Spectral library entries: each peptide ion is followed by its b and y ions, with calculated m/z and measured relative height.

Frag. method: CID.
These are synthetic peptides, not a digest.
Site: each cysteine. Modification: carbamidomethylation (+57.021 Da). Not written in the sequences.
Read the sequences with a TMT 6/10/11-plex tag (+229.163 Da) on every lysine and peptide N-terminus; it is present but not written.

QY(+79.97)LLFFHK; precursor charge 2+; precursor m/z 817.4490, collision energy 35
	Peak: 358.229 / 0.22 <b1+>
	Peak: 376.276 / 0.91 <y1+>
	Peak: 513.335 / 0.98 <y2+>
	Peak: 601.258 / 0.24 <b2+>
	Peak: 629.815 / 0.05 <b7++>
	Peak: 638.838 / 0.05 <y7++>
	Peak: 660.403 / 0.91 <y3+>
	Peak: 714.343 / 0.58 <b3+>
	Peak: 807.471 / 0.84 <y4+>
	Peak: 827.427 / 0.55 <b4+>
	Peak: 920.556 / 0.45 <y5+>
	Peak: 974.495 / 1.00 <b5+>
	Peak: 1033.640 / 0.26 <y6+>
	Peak: 1121.563 / 0.86 <b6+>
	Peak: 1258.622 / 0.64 <b7+>
	Peak: 1276.669 / 0.36 <y7+>

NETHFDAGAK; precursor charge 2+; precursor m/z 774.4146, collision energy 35
	Peak: 344.213 / 0.08 <b1+>
	Peak: 345.703 / 0.03 <y5++>
	Peak: 376.276 / 0.18 <y1+>
	Peak: 429.719 / 0.04 <b5++>
	Peak: 447.313 / 0.07 <y2+>
	Peak: 473.256 / 0.29 <b2+>
	Peak: 487.232 / 0.03 <b6++>
	Peak: 504.334 / 0.19 <y3+>
	Peak: 522.751 / 0.01 <b7++>
	Peak: 551.262 / 0.03 <b8++>
	Peak: 574.303 / 0.25 <b3+>
	Peak: 575.371 / 1.00 <y4+>
	Peak: 602.812 / 0.06 <y9++>
	Peak: 690.398 / 0.23 <y5+>
	Peak: 711.362 / 0.20 <b4+>
	Peak: 837.467 / 0.24 <y6+>
	Peak: 858.431 / 0.11 <b5+>
	Peak: 973.458 / 0.86 <b6+>
	Peak: 974.526 / 0.47 <y7+>
	Peak: 1044.495 / 0.07 <b7+>
	Peak: 1075.573 / 0.22 <y8+>
	Peak: 1101.516 / 0.07 <b8+>
	Peak: 1172.553 / 0.13 <b9+>
	Peak: 1204.616 / 0.03 <y9+>

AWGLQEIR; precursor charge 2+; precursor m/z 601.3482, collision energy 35
	Peak: 175.119 / 0.06 <y1+>
	Peak: 273.156 / 0.07 <y4++>
	Peak: 288.203 / 0.75 <y2+>
	Peak: 301.207 / 0.16 <b1+>
	Peak: 417.246 / 0.02 <y3+>
	Peak: 487.287 / 0.11 <b2+>
	Peak: 544.308 / 0.13 <b3+>
	Peak: 545.304 / 0.06 <y4+>
	Peak: 657.392 / 0.20 <b4+>
	Peak: 658.388 / 0.09 <y5+>
	Peak: 715.410 / 0.14 <y6+>
	Peak: 785.451 / 0.19 <b5+>
	Peak: 901.489 / 0.23 <y7+>
	Peak: 914.493 / 1.00 <b6+>
	Peak: 1027.577 / 0.15 <b7+>

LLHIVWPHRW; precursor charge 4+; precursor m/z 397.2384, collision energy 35
	Peak: 205.097 / 0.02 <y1+>
	Peak: 249.632 / 0.14 <y3++>
	Peak: 294.157 / 0.02 <y6+++>
	Peak: 297.202 / 0.73 <b3++>
	Peak: 298.159 / 0.24 <y4++>
	Peak: 331.852 / 0.09 <y7+++>
	Peak: 343.254 / 0.19 <b1+>
	Peak: 353.744 / 0.27 <b4++>
	Peak: 361.198 / 0.22 <y2+>
	Peak: 377.538 / 0.48 <y8+++>
	Peak: 391.198 / 0.13 <y5++>
	Peak: 403.279 / 0.13 <b5++>
	Peak: 409.252 / 0.07 <b8+++>
	Peak: 415.233 / 0.03 <y9+++>
	Peak: 440.732 / 0.19 <y6++>
	Peak: 456.338 / 1.00 <b2+>
	Peak: 461.285 / 0.11 <b9+++>
	Peak: 496.318 / 0.16 <b6++>
	Peak: 497.275 / 0.57 <y7++>
	Peak: 498.257 / 0.43 <y3+>
	Peak: 544.845 / 0.05 <b7++>
	Peak: 565.804 / 0.09 <y8++>
	Peak: 593.397 / 0.33 <b3+>
	Peak: 595.310 / 0.73 <y4+>
	Peak: 706.481 / 0.02 <b4+>
	Peak: 781.389 / 0.15 <y5+>
	Peak: 805.550 / 0.04 <b5+>
	Peak: 880.458 / 0.02 <y6+>

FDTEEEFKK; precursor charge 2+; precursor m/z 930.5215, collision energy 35
	Peak: 376.276 / 0.20 <y1+>
	Peak: 377.239 / 0.13 <b1+>
	Peak: 492.266 / 0.48 <b2+>
	Peak: 505.326 / 0.06 <y4++>
	Peak: 569.847 / 0.11 <y5++>
	Peak: 593.313 / 0.05 <b3+>
	Peak: 634.369 / 0.02 <y6++>
	Peak: 684.892 / 0.95 <y7++>
	Peak: 722.356 / 0.23 <b4+>
	Peak: 733.534 / 0.22 <y2+>
	Peak: 742.406 / 0.26 <y8++>
	Peak: 851.398 / 1.00 <b5+>
	Peak: 880.602 / 0.47 <y3+>
	Peak: 980.441 / 0.32 <b6+>
	Peak: 1009.645 / 0.27 <y4+>
	Peak: 1127.509 / 0.09 <b7+>
	Peak: 1138.687 / 0.23 <y5+>
	Peak: 1267.730 / 0.10 <y6+>
	Peak: 1368.777 / 0.53 <y7+>
	Peak: 1483.804 / 0.18 <y8+>
	Peak: 1484.767 / 0.30 <b8+>

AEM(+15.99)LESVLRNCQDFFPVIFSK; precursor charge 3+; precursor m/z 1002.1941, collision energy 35
	Peak: 376.276 / 0.09 <y1+>
	Peak: 430.250 / 0.09 <b2+>
	Peak: 463.308 / 0.09 <y2+>
	Peak: 610.376 / 0.27 <y3+>
	Peak: 723.460 / 0.18 <y4+>
	Peak: 819.412 / 0.09 <b5+>
	Peak: 896.432 / 1.00 <b13++>
	Peak: 919.581 / 0.64 <y6+>
	Peak: 943.993 / 0.09 <y13++>
	Peak: 969.966 / 0.64 <b14++>
	Peak: 1043.500 / 0.27 <b15++>
	Peak: 1066.650 / 0.18 <y7+>
	Peak: 1093.585 / 0.27 <y16++>
	Peak: 1141.561 / 0.18 <b17++>
	Peak: 1198.103 / 0.18 <b18++>
	Peak: 1213.718 / 0.55 <y8+>
	Peak: 1214.648 / 0.55 <y18++>
	Peak: 1271.637 / 0.09 <b19++>
	Peak: 1288.166 / 0.09 <y19++>

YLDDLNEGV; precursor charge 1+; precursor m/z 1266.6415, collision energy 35
	Peak: 393.234 / 0.07 <b1+>
	Peak: 506.318 / 0.10 <b2+>
	Peak: 621.345 / 0.51 <b3+>
	Peak: 736.371 / 1.00 <b4+>
	Peak: 849.456 / 0.33 <b5+>
	Peak: 874.415 / 0.01 <y8+>
	Peak: 963.498 / 0.43 <b6+>
	Peak: 1092.541 / 0.92 <b7+>
	Peak: 1149.562 / 0.31 <b8+>

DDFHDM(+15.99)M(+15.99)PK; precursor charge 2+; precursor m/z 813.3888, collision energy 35
	Peak: 345.197 / 0.14 <b1+>
	Peak: 376.276 / 0.14 <y1+>
	Peak: 460.224 / 0.43 <b2+>
	Peak: 473.328 / 0.43 <y2+>
	Peak: 607.292 / 0.14 <b3+>
	Peak: 744.351 / 0.29 <b4+>
	Peak: 767.399 / 0.57 <y4+>
	Peak: 859.378 / 1.00 <b5+>
	Peak: 1153.449 / 0.14 <b7+>
	Peak: 1166.554 / 0.29 <y7+>